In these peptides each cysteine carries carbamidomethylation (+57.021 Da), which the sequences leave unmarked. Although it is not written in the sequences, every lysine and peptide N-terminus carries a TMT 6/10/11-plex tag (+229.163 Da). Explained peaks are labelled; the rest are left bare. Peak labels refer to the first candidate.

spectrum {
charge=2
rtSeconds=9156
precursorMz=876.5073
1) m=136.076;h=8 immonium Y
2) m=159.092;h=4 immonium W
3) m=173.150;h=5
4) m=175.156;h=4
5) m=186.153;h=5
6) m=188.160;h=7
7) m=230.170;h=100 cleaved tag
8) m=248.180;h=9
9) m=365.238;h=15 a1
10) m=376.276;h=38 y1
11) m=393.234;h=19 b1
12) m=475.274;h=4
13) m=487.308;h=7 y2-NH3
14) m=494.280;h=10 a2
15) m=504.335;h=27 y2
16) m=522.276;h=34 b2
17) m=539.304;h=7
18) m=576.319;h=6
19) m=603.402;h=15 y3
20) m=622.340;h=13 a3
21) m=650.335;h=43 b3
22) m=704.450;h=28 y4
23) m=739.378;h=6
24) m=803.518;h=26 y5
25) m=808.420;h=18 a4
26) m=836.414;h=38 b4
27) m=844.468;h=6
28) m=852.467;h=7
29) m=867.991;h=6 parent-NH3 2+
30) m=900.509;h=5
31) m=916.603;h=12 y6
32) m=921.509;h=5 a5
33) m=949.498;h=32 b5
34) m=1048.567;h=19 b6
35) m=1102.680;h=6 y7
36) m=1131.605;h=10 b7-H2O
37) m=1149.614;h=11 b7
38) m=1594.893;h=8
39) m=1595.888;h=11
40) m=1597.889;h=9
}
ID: YEQWIVTVQK (confidence 0.99)
Mods: only the fixed ones; Chemical formula: C77[13C]8H132N16[15N]2O21; Mass error: -1.3 ppm; Matched intensity: 85%; Bonds covered: 9 of 9; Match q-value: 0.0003; Taxon: Homo sapiens

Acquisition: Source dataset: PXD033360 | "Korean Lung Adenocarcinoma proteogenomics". The sample derives from Homo sapiens. Experimental condition: material: lung tissue; clinical group: never-smoker lung adenocarcinoma without EGFR or ALK alteration; extract: tryptic peptides, high-pH reversed-phase fraction, global proteome; fraction: 10. Digestion was done with trypsin. These are HCD spectra acquired on Q Exactive.